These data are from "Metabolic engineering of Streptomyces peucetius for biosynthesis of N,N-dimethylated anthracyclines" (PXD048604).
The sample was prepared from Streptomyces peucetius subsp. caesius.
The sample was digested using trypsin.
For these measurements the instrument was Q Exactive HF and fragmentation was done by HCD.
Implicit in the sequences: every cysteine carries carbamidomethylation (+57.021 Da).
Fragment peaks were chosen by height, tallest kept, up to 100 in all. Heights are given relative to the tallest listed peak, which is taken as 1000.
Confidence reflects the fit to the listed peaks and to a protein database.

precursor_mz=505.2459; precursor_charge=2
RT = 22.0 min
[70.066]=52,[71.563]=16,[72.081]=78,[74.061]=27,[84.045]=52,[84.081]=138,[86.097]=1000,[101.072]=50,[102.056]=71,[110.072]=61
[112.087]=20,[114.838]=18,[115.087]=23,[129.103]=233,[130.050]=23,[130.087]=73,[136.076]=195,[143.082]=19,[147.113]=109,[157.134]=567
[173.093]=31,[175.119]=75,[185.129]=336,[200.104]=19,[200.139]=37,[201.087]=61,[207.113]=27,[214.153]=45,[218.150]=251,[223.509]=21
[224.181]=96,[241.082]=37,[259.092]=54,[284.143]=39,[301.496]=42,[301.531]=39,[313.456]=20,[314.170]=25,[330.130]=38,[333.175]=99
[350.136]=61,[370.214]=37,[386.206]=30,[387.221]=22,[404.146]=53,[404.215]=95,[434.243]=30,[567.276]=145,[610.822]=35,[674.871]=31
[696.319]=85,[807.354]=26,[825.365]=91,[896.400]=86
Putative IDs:
1) LAEEYADAK (confidence 0.99)
Precursor mass error: +0.8 ppm | Intensity explained: 81% | Bonds covered: 8 of 8 | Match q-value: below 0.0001 | Neutral mass: 1008.477 Da
Annotated peaks: Imm-E-H2O = 84.05; Imm-K-NH3 = 84.08; Imm-L/I = 86.10; Imm-E = 102.06; y1-H2O = 129.10; y1-NH3 = 130.09; Imm-Y = 136.08; y1 = 147.11; a2 = 157.13; int. AE-CO = 173.09; b2 = 185.13; y2-H2O = 200.14; int. AE = 201.09; y2 = 218.15; int. EE-H2O = 241.08; int. EE = 259.09; y5++ = 284.14; b3 = 314.17; int. AEE = 330.13; y3 = 333.18; int. YAD = 350.14; y4-H2O = 386.21; y4 = 404.22; y5 = 567.28; y6 = 696.32; y7-H2O = 807.35; y7 = 825.37; y8 = 896.40